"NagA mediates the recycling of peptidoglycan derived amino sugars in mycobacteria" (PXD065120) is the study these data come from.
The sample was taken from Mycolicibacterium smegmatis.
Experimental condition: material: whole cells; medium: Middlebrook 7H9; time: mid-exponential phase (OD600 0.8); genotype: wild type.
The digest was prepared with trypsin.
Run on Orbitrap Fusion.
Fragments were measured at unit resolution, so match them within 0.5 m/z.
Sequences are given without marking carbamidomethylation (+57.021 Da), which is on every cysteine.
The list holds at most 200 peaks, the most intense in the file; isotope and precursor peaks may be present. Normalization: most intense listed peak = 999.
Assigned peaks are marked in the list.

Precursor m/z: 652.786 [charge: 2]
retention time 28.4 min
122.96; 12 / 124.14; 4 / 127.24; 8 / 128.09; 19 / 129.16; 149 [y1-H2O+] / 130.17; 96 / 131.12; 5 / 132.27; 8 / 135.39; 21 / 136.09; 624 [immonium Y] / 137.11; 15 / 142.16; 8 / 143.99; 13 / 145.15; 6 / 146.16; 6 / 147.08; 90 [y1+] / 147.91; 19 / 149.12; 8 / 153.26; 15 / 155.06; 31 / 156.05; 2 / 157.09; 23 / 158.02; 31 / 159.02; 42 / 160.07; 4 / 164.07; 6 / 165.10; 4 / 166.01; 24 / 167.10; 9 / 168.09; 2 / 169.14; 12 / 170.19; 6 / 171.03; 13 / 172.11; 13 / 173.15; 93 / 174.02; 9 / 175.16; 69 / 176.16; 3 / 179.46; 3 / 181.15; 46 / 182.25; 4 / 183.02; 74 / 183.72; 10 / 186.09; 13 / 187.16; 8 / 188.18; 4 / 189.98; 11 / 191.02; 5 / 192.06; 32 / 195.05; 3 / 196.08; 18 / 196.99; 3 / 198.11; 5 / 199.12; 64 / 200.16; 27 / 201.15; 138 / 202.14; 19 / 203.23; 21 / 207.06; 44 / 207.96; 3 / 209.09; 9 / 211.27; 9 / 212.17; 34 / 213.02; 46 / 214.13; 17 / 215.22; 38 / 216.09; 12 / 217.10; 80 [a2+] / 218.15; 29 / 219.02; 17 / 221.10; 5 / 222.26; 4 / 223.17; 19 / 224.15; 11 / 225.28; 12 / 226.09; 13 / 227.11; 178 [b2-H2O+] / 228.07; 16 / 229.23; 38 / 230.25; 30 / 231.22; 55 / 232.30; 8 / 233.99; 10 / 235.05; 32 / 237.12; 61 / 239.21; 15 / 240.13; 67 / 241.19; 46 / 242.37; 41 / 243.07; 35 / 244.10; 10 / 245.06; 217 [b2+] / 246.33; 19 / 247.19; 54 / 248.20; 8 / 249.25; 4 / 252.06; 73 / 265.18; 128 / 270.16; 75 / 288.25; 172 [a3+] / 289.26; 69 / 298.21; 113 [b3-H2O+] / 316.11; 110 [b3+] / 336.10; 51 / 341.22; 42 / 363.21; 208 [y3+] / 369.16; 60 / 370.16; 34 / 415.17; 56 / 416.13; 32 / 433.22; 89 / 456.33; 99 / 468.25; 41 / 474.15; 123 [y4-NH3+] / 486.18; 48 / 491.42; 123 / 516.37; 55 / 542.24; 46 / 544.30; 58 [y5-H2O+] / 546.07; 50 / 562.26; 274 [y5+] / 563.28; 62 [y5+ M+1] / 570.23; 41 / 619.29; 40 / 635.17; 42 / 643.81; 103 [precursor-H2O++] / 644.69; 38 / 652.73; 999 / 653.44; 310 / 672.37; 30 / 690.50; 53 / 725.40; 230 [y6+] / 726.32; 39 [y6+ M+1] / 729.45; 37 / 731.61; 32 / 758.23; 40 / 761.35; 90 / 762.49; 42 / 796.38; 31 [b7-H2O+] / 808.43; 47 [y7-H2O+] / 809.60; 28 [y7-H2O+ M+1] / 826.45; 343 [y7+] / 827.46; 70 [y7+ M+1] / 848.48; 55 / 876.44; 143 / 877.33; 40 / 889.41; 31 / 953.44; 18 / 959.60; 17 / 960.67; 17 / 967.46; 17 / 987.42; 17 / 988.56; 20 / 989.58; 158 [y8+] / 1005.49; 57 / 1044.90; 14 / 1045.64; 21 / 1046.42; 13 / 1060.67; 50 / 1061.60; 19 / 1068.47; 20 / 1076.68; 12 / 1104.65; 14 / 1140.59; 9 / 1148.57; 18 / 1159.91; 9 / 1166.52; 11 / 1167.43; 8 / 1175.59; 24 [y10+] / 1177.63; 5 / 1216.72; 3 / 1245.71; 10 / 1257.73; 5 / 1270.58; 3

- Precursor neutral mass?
  Mass (neutral) 1303.557 Da, computed as (m/z − 1.00728) × 2.

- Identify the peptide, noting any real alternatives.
  EDAYTYAQSEK
Confidence: 0.99

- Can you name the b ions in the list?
  b2 and b3.

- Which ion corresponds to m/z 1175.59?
  You are looking at y10+ at m/z 1175.59, which corresponds to the last 10 residues (DAYTYAQSEK), charge 1+.